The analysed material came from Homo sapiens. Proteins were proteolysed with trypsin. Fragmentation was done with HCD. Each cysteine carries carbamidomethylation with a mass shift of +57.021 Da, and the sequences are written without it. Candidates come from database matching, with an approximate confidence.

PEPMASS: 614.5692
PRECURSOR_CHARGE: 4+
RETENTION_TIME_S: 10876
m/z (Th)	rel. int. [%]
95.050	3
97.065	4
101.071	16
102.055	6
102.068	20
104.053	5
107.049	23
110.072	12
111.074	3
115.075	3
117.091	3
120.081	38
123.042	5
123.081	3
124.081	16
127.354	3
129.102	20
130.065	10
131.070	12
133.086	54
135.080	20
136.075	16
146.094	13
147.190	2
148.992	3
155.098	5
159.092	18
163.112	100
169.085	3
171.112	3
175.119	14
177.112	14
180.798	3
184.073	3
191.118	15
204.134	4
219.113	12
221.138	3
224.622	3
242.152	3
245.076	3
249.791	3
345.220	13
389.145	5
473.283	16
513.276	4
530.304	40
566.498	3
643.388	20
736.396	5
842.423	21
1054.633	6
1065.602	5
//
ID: FASWDEMNVLAHGLLQLGQGLR
Estimated confidence: 0.90
Also possible: n/a
Mods: none
Monoisotopic mass: 2454.2478 Da
Error: -0.0 ppm
Matched intensity: 37%
Bond coverage: 7 of 21
Protein: Angiopoietin-related protein 4 (ANGPTL4, Q9BY76)
Protein positions: 35-56
Species: Homo sapiens
Observed mass: 2454.248 Da
Fragment annotation: 101.071 Q immonium | 102.055 E immonium | 104.053 M immonium | 110.072 H immonium | 111.074 H immonium isotope | 120.081 F immonium | 159.092 W immonium | 175.119 y1 | 191.118 a2 | 219.113 b2 | 345.220 y3 | 389.145 int. SWD | 473.283 y4 | 513.276 y5-NH3 | 530.304 y5 | 643.388 y6 | 1054.633 y10